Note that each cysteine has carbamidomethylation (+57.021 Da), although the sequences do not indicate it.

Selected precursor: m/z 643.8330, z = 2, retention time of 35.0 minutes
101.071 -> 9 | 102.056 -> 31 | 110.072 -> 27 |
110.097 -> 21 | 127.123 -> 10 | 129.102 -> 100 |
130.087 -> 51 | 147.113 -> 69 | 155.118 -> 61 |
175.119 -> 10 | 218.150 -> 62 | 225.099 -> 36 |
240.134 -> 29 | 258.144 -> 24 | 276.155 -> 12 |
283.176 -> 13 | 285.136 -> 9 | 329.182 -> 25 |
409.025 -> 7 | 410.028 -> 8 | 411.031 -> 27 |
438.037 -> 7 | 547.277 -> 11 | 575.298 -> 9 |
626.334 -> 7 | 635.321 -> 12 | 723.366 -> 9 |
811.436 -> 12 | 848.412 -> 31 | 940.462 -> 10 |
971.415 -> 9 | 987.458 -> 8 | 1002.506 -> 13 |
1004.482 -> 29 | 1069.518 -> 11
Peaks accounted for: {"147.113": "y1", "218.150": "y2", "547.277": "y5", "1004.482": "y9", "155.118": "b1", "283.176": "b2", "811.436": "b7", "940.462": "b8", "1069.518": "b9", "129.102": "y1-H2O", "130.087": "y1-NH3", "329.182": "y3-H2O", "987.458": "y9-NH3", "723.366": "b6-NH3", "127.123": "a1", "635.321": "parent-NH3++", "101.071": "imm Q", "102.056": "imm E"}
Rank 1: (+26)-KQQSLEAEEAK [0.80]

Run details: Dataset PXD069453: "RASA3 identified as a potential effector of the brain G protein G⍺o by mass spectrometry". This one is from Mus musculus. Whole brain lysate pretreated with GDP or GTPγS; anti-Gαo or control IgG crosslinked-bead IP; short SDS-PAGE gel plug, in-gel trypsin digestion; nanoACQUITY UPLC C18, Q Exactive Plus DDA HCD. The sample: material: whole brain lysate immunoprecipitate; treatment: anti-Gαo IP, GTPγS; dose: 100 µM nucleotide; extract: gel plug in-gel tryptic digest. Proteolysis: trypsin. The instrument was Q Exactive Plus.